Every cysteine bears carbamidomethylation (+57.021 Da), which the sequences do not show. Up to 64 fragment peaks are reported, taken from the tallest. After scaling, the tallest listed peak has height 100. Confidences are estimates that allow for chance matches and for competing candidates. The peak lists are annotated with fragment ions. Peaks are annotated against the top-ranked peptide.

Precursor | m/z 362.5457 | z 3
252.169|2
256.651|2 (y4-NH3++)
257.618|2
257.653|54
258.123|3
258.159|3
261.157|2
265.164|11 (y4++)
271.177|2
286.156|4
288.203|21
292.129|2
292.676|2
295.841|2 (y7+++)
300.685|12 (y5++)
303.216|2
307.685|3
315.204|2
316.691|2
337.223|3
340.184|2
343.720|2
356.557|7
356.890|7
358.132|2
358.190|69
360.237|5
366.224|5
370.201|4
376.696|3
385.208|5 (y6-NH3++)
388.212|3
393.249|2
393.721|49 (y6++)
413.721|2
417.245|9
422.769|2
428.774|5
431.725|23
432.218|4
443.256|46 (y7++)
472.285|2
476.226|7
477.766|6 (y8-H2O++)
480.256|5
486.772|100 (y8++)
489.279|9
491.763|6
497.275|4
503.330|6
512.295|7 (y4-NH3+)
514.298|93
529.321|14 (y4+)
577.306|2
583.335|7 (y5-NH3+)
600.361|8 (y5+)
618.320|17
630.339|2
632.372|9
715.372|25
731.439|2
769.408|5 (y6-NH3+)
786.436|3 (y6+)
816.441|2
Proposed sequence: LSVWAPTRR
Certainty: 99%
Molecular formula: C49H80N16O12; Calculated monoisotopic mass: 1084.6142 Da; Mass error: +1.0 ppm; Share of listed intensity explained: 38%; Cleavages seen: 5 of 8; Protein: Propionyl-CoA carboxylase, alpha subunit (pccA, Q1DDA2); Location: 390-398; Order not fixed by the main ion series: P6-R9
Probable second peptide in the scan: LLFPEEGKR, charge 3, m/z 363.54; its peaks: y2+ 303.216, y3+ 360.237, y4+ 489.279, y5+ 618.320, y6+ 715.372

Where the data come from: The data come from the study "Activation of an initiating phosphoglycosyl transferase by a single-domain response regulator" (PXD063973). Source species: Myxococcus xanthus DK 1622. Conditions of this sample: strain: DK1622 background; material: cells. The enzyme used for digestion was trypsin. Spectra were recorded on Orbitrap Exploris 480 using HCD fragmentation.